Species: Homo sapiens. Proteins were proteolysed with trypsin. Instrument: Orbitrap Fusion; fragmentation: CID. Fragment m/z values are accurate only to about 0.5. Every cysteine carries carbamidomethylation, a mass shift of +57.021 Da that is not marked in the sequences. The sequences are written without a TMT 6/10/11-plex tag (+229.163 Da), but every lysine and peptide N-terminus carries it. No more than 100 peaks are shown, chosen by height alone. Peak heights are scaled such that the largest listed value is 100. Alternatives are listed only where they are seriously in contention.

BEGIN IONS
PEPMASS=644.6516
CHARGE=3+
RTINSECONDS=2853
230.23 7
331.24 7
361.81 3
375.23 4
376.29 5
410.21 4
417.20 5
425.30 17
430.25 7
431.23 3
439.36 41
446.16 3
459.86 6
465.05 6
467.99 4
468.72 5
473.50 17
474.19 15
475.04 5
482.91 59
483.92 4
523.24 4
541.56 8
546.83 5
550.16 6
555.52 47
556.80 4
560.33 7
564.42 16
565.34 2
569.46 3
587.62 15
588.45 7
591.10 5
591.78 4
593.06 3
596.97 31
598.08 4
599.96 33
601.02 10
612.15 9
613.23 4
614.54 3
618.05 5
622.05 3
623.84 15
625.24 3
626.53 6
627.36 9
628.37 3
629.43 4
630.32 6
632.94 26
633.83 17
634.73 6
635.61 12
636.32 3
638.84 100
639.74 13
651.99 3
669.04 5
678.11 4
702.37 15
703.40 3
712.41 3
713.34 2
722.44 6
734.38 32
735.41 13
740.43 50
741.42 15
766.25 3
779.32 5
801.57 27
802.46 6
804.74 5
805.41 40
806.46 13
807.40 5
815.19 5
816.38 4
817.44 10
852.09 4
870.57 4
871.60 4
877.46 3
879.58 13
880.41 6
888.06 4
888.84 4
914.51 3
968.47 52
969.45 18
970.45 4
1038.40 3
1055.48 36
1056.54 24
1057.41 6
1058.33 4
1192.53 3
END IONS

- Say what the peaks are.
  375.23 → y3 +AER
446.16 → y4 +A
560.33 → y5 +N
734.38 → y7 +SS
805.41 → y8 +A
968.47 → y9 +Y
1055.48 → y10 +S
1192.53 → y11 +H
596.97 → y11++
801.57 → y15++
331.24 → b1 +T
740.43 → b5
877.46 → b6 +H
439.36 → b6++
482.91 → b7++ +S
564.42 → b8++ +Y
599.96 → b9++ +A
879.58 → b15++
630.32 → y6-NH3
722.44 → b5-H2O
555.52 → b8-H2O++
638.84 → precursor-H2O+++
735.41 → y7 isotope
741.42 → b5 isotope
806.46 → y8 isotope
969.45 → y9 isotope
1056.54 → y10 isotope

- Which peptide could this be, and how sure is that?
  TPPSQHSYASSNAAER, 99%

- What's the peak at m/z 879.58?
  At m/z 879.58 the ion is b15++, which denotes the first 15 residues (TPPSQHSYASSNAAE), charge 2+.

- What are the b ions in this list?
  b1, b5, b6, b7, b8, b9 and b15.

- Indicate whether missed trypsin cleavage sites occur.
  No missed sites.

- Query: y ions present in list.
  y3, y4, y5, y7, y8, y9, y10, y11 and y15.